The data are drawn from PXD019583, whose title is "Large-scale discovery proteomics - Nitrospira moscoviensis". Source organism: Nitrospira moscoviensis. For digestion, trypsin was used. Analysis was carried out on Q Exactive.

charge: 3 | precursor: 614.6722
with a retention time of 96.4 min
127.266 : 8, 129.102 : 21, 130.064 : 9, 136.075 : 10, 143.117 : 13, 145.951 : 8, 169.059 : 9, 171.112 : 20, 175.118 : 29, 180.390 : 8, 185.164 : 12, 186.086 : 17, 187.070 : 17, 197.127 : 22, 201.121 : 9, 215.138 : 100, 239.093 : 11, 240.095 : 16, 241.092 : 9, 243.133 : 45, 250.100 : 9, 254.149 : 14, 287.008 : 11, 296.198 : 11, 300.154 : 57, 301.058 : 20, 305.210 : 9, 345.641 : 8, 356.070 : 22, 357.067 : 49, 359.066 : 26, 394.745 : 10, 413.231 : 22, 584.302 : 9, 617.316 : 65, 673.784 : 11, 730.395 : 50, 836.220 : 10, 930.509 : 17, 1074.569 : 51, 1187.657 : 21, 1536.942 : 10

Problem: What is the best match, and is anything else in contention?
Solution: EILEGLLGSSILGFHTR
How sure: confident
Alternative assignments: none in contention

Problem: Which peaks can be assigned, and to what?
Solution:
- int. GL-CO, 143.117
- int. EG-H2O, 169.059
- int. GL, 171.112
- y1, 175.118
- int. EG, 187.070
- int. SI, 201.121
- a2, 215.138
- b2, 243.133
- y5-H2O²⁺, 300.154
- y3, 413.231
- y5, 617.316
- y6, 730.395
- y8, 930.509
- y10, 1074.569
- y11, 1187.657

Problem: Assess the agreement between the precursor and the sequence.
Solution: Theoretical m/z 614.6755; mass error -5.4 ppm.

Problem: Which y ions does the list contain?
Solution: y1, y3, y5, y6, y8, y10 and y11.

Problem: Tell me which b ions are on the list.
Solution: b2.

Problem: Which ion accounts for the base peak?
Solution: m/z 215.138: a2, the first 2 residues (EI), charge 1+, minus CO.